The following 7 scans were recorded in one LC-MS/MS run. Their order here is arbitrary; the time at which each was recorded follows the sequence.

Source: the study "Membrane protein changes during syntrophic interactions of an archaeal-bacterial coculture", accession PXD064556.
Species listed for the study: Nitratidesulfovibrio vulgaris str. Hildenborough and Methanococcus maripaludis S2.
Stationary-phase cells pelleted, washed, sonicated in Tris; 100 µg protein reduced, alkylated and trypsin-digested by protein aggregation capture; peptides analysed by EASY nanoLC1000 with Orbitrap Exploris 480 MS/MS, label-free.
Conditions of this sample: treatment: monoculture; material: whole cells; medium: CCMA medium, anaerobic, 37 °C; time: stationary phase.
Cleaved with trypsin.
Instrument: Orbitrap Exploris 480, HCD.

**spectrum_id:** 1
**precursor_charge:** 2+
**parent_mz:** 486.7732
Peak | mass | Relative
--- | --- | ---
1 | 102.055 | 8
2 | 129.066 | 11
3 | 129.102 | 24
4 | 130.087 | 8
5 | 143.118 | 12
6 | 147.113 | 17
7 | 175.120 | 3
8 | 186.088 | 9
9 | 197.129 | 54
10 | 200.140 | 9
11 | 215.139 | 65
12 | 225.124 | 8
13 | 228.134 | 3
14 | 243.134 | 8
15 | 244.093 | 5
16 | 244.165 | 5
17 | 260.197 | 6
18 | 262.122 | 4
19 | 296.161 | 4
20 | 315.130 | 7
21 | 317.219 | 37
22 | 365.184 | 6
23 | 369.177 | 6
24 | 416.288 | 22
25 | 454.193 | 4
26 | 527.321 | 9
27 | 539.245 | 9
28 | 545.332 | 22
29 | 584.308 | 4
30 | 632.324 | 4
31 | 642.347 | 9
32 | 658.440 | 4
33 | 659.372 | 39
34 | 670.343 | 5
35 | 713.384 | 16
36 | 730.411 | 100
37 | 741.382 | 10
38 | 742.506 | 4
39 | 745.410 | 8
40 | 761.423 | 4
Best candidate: EIANEVGLK [0.99]
Annotation: 147.11 [y(1)], 260.20 [y(2)], 317.22 [y(3)], 416.29 [y(4)], 545.33 [y(5)], 659.37 [y(6)], 730.41 [y(7)], 243.13 [b(2)], 129.10 [y(1)-H2O], 130.09 [y(1)-NH3], 527.32 [y(5)-H2O], 642.35 [y(6)-NH3], 713.38 [y(7)-NH3], 225.12 [b(2)-H2O], 296.16 [b(3)-H2O], 539.25 [b(5)-H2O], 102.06 [a(1)], 215.14 [a(2)], 186.09 [internal-AN], 244.09 [internal-NE], 315.13 [internal-ANE]
tR = 17.9 min

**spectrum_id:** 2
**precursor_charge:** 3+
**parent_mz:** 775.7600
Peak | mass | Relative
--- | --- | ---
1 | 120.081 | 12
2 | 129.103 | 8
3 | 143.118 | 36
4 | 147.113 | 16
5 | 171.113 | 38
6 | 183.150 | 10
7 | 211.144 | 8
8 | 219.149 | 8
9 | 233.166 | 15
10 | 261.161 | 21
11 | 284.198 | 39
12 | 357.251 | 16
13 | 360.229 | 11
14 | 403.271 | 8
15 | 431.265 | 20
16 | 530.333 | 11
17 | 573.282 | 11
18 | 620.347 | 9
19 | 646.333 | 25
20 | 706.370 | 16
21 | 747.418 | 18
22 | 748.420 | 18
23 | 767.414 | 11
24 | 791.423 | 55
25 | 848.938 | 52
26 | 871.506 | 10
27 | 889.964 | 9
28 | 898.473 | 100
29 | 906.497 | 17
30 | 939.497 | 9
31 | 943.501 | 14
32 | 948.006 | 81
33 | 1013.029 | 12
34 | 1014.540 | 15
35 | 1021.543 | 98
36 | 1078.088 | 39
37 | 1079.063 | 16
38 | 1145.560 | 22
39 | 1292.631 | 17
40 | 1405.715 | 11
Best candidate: AVIFVVDGLGDRPDKNGNTPLK [0.99]
Annotation: 147.11 [y(1)], 357.25 [y(3)], 871.51 [y(8)], 620.35 [y(11)++], 706.37 [y(13)++], 791.42 [y(15)++], 898.47 [y(17)++], 948.01 [y(18)++], 1021.54 [y(19)++], 1078.09 [y(20)++], 171.11 [b(2)], 284.20 [b(3)], 431.27 [b(4)], 530.33 [b(5)], 129.10 [y(1)-H2O], 889.96 [y(17)-NH3++], 939.50 [y(18)-NH3++], 1013.03 [y(19)-NH3++], 143.12 [a(2)], 403.27 [a(4)], 183.15 [internal-PL-CO], 211.14 [internal-PL], 360.23 [internal-VIF], 120.08 [F immonium]
Likely interfering peptide: FLRNDPTVSDFIK, charge 2, m/z 776.42; its peaks: 261.16 [b(2)], 646.33 [b(5)], 906.50 [y(8)], 943.50 [b(8)], 1145.56 [b(10)], 1292.63 [b(11)], 1405.72 [b(12)]
tR = 28.2 min

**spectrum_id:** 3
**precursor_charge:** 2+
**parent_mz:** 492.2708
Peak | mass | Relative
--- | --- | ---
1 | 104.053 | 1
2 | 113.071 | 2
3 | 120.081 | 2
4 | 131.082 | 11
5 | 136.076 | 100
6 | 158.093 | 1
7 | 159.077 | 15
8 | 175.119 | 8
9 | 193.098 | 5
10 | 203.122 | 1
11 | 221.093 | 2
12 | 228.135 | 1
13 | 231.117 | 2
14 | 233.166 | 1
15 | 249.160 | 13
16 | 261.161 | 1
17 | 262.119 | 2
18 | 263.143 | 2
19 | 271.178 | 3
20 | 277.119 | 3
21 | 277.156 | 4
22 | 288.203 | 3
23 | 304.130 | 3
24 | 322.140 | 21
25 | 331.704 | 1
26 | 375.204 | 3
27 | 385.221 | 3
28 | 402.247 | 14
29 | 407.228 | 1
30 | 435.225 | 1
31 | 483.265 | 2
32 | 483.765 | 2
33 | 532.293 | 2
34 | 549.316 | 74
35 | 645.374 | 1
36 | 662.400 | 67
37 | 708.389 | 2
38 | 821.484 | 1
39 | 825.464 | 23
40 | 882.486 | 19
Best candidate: TGYLFNIR [0.99]
Annotation: 175.12 [y(1)], 288.20 [y(2)], 402.25 [y(3)], 549.32 [y(4)], 662.40 [y(5)], 331.70 [y(5)++], 825.46 [y(6)], 882.49 [y(7)], 159.08 [b(2)], 322.14 [b(3)], 435.23 [b(4)], 158.09 [y(1)-NH3], 271.18 [y(2)-NH3], 385.22 [y(3)-NH3], 532.29 [y(4)-NH3], 645.37 [y(5)-NH3], 304.13 [b(3)-H2O], 131.08 [a(2)], 407.23 [a(4)], 483.27 [precursor-H2O++], 193.10 [internal-GY-CO], 221.09 [internal-GY], 228.14 [internal-NI], 233.17 [internal-LF-CO], 249.16 [internal-YL-CO], 261.16 [internal-LF], 262.12 [internal-FN], 277.16 [internal-YL], 375.20 [internal-LFN], 120.08 [F immonium], 136.08 [Y immonium], 483.77 [precursor-H2O++ M+1]
tR = 31.0 min

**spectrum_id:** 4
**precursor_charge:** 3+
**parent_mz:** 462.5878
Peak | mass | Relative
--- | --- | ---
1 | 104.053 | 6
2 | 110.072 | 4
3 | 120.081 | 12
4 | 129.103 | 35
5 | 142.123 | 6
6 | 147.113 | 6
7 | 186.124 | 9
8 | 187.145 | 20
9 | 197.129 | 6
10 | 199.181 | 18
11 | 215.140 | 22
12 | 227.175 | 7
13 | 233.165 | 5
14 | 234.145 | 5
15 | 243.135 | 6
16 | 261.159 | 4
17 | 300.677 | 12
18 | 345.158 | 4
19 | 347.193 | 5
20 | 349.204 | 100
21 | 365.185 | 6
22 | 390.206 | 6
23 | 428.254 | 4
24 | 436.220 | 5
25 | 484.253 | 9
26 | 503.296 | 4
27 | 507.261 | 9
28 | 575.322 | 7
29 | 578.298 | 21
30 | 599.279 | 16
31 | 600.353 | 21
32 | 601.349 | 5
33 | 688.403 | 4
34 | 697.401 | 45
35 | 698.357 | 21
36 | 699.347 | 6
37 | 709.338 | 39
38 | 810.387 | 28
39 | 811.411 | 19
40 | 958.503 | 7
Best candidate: GKELFLVDHAEK [0.99]
Annotation: 147.11 [y(1)], 347.19 [y(3)], 484.25 [y(4)], 599.28 [y(5)], 698.36 [y(6)], 958.50 [y(8)], 186.12 [b(2)], 428.25 [b(4)], 575.32 [b(5)], 688.40 [b(6)], 129.10 [y(1)-H2O], 110.07 [H immonium], 120.08 [F immonium]
Likely interfering peptide: ITMAAAMSK, charge 2, m/z 462.24; its peaks: 215.14 [b(2)], 234.15 [y(2)], 365.19 [y(3)], 507.26 [y(5)], 578.30 [y(6)], 709.34 [y(7)], 810.39 [y(8)]
tR = 17.5 min

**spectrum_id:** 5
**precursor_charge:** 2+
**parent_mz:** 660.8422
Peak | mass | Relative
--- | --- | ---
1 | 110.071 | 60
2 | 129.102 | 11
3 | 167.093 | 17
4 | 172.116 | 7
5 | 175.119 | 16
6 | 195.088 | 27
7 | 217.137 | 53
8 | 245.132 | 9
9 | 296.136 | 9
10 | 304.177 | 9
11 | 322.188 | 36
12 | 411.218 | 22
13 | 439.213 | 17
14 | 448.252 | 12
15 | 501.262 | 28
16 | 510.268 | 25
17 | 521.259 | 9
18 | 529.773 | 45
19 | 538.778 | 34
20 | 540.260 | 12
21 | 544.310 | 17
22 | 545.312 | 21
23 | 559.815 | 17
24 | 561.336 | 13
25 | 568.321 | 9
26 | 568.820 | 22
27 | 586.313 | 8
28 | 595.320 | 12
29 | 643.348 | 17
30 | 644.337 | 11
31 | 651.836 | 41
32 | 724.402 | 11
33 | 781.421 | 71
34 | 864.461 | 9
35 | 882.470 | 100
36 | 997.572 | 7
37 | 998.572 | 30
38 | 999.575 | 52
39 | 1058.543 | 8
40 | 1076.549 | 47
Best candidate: MIGHTGYITTAR [0.99]
Annotation: 175.12 [y(1)], 448.25 [y(4)], 561.34 [y(5)], 724.40 [y(6)], 781.42 [y(7)], 882.47 [y(8)], 510.27 [y(9)++], 1076.55 [y(10)], 538.78 [y(10)++], 595.32 [y(11)++], 245.13 [b(2)], 439.21 [b(4)], 540.26 [b(5)], 544.31 [y(5)-NH3], 864.46 [y(8)-H2O], 501.26 [y(9)-H2O++], 1058.54 [y(10)-H2O], 529.77 [y(10)-H2O++], 586.31 [y(11)-H2O++], 217.14 [a(2)], 411.22 [a(4)], 651.84 [precursor-H2O++], 167.09 [internal-GH-CO], 195.09 [internal-GH], 296.14 [internal-GHT], 110.07 [H immonium]
tR = 14.8 min

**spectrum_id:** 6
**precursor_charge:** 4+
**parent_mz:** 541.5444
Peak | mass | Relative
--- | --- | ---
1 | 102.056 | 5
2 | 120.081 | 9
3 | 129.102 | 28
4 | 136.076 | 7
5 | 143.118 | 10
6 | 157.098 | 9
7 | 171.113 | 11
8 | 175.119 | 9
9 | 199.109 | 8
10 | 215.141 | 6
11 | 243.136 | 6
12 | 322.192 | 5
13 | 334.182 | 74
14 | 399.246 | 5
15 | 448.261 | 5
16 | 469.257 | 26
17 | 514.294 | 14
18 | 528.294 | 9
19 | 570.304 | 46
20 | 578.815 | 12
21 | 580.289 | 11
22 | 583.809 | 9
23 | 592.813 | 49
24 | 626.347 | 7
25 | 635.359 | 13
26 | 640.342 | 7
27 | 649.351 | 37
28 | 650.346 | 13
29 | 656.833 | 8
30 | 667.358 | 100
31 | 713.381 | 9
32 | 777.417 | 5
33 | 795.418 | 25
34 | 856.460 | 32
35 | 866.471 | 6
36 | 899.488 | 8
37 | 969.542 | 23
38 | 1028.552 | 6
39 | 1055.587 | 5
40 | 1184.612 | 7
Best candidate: GVDKKLEDGIEIAGAPTFFR [0.99]
Annotation: 175.12 [y(1)], 322.19 [y(2)], 469.26 [y(3)], 570.30 [y(4)], 667.36 [y(5)], 334.18 [y(5)++], 795.42 [y(7)], 157.10 [b(2)], 528.29 [b(10)++], 1184.61 [b(11)], 592.81 [b(11)++], 649.35 [b(12)++], 713.38 [b(14)++], 583.81 [b(11)-H2O++], 129.10 [a(2)], 143.12 [internal-GI-CO], 171.11 [internal-GI], 199.11 [internal-PT], 215.14 [internal-LE-CO], 243.14 [internal-LE], 102.06 [E immonium], 120.08 [F immonium]
tR = 32.0 min

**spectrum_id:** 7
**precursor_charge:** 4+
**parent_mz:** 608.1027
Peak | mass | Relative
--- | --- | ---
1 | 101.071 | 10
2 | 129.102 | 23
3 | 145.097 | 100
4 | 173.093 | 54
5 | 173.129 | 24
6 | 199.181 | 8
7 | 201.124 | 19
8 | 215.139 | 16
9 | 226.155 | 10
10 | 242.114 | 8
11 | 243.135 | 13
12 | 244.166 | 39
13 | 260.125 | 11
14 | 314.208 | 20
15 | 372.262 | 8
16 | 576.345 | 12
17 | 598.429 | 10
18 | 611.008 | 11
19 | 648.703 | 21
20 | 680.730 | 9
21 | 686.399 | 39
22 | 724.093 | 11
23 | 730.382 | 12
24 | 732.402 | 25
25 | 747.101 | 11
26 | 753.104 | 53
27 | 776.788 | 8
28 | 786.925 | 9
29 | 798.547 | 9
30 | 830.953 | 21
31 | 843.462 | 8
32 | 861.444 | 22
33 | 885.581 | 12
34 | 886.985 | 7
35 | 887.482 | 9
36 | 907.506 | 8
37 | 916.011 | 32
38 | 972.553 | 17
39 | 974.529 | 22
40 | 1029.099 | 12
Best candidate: TASILIGIHKEDEHSSIIIKPK [0.99]
Annotation: 244.17 [y(2)], 372.26 [y(3)], 598.43 [y(5)], 798.55 [y(7)], 885.58 [y(8)], 576.35 [y(10)++], 830.95 [y(14)++], 916.01 [y(16)++], 611.01 [y(16)+++], 972.55 [y(17)++], 648.70 [y(17)+++], 1029.10 [y(18)++], 686.40 [y(18)+++], 724.09 [y(19)+++], 753.10 [y(20)+++], 776.79 [y(21)+++], 173.09 [b(2)], 260.13 [b(3)], 129.10 [y(1)-H2O], 226.16 [y(2)-H2O], 242.11 [b(3)-H2O], 145.10 [a(2)], 173.13 [internal-SI-CO], 201.12 [internal-SI], 314.21 [internal-SIL]
tR = 21.5 min